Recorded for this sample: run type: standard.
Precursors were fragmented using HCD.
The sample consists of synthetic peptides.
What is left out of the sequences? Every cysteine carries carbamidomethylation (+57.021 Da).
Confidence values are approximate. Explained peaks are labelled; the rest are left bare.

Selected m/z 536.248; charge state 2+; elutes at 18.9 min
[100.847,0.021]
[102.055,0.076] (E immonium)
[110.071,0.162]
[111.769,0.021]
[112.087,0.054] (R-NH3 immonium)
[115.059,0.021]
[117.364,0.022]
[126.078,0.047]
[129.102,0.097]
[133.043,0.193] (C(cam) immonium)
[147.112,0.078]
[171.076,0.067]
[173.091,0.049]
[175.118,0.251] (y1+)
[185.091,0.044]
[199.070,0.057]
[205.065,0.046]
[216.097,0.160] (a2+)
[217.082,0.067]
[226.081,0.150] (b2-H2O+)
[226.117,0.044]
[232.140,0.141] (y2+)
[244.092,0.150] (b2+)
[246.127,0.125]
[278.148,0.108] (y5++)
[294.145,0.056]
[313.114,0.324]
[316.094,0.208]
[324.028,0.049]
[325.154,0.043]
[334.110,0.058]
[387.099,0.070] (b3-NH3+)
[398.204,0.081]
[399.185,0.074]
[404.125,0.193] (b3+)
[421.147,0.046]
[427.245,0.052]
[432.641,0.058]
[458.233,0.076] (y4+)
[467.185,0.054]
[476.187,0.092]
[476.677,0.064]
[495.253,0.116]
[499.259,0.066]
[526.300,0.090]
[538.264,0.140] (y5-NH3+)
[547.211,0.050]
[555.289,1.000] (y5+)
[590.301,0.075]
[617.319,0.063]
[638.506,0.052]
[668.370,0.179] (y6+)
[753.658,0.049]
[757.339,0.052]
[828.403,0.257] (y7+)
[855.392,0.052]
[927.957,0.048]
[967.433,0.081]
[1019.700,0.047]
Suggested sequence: NECIPPEGR (confidence 99%)
Molecular formula: C43H70N14O16S
Theoretical neutral mass: 1070.4815 Da
Bonds covered: 6 of 8
Measured neutral mass: 1070.481 Da